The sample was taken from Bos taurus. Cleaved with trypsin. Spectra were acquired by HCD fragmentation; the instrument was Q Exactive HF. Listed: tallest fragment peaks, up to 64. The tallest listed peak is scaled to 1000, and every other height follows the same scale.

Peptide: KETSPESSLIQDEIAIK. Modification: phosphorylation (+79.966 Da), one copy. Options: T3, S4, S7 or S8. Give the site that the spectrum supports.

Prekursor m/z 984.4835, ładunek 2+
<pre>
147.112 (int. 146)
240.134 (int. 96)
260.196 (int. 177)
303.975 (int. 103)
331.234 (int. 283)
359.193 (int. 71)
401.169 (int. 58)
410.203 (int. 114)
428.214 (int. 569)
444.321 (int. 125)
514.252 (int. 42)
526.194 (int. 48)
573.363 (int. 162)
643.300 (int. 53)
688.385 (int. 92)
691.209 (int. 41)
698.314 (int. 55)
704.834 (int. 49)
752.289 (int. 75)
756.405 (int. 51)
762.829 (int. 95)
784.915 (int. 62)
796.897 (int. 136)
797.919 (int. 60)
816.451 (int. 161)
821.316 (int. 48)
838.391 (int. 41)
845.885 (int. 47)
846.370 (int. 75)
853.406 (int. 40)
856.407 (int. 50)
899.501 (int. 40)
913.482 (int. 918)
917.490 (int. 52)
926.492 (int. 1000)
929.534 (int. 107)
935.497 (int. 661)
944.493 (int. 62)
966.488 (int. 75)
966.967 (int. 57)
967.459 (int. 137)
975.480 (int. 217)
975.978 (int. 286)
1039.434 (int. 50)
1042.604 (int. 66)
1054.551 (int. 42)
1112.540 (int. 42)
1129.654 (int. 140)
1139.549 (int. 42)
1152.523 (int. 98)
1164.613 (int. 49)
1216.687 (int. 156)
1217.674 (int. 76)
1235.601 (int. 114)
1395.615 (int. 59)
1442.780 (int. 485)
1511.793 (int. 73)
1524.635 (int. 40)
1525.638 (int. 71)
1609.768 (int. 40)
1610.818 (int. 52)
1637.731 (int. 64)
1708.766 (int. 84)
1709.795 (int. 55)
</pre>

The answer is S4, corresponding to KETS[Phospho]PESSLIQDEIAIK. Agreement with b3 at 359.193 and y14 at 1609.768 is found for S4 but not for T3. Ion(s) b6 at 752.289, y11 at 1216.687 and y13 at 1442.780: match for S4, no match for S7. y10 at 1129.654, y11 at 1216.687 and y13 at 1442.780 can be explained by S4 but not by S8.

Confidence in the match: confident, 99%
Interpreted peaks:
y1	147.112
b2-18	240.134
y2	260.196
y3	331.234
b3	359.193
internal PESS	401.169
b4-98	428.214
y4	444.321
internal PESSL	514.252
b4	526.194
y5	573.363
y6	688.385
b12(2+)	698.314
b6	752.289
y14-98(2+)	756.405
b13(2+)	762.829
y7	816.451
b7-18	821.316
b15-18(2+)	845.885
b15-17(2+)	846.370
y8	929.534
precursor-98(2+)	935.497
precursor-18(2+)	975.480
precursor-17(2+)	975.978
b9	1039.434
y9	1042.604
b10-98	1054.551
y10	1129.654
b10	1152.523
y11	1216.687
b12	1395.615
y13	1442.780
y14-98	1511.793
b13	1524.635
b13 isotope	1525.638
y14	1609.768
b15-98	1610.818
b14	1637.731
b15	1708.766